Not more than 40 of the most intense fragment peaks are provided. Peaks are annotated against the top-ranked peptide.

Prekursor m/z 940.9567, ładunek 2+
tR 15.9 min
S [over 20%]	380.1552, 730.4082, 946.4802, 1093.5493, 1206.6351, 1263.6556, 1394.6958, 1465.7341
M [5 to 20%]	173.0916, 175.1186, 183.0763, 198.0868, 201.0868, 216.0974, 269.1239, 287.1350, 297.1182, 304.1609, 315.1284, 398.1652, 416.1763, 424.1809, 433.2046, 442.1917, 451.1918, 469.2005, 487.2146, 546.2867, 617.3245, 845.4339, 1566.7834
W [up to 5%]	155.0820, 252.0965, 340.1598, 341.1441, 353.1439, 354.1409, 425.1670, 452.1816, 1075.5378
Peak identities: y1 (175.1186), y2 (304.1609), y3 (433.2046), y4 (546.2867), y5 (617.3245), y6 (730.4082), y7 (845.4339), y8 (946.4802), y9 (1093.5493), y10 (1206.6351), y11 (1263.6556), y12 (1394.6958), y13 (1465.7341), y14 (1566.7834), b2 (201.0868), b3 (315.1284), b4 (416.1763), b5 (487.2146), y9-H2O (1075.5378), b2-H2O (183.0763), b3-H2O (297.1182), b4-H2O (398.1652), b5-H2O (469.2005), a2 (173.0916), a3 (287.1350), int(NT-H2O) (198.0868), int(NT) (216.0974)
Candidate: EANTAMGLFTDLALEER
Reliability: secure, 99%
Modified residues: none
Elemental formula: C80H129N21O29S
Calculated mass: 1879.8986 Da
Precursor mass error: +0.1 ppm
Share of listed intensity explained: 87%
Measured neutral mass: 1879.899 Da

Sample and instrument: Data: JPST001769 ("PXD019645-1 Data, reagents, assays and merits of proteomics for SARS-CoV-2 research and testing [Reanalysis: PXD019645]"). The peptides come from proteins digested with trypsin. Instrument = Orbitrap Fusion Lumos.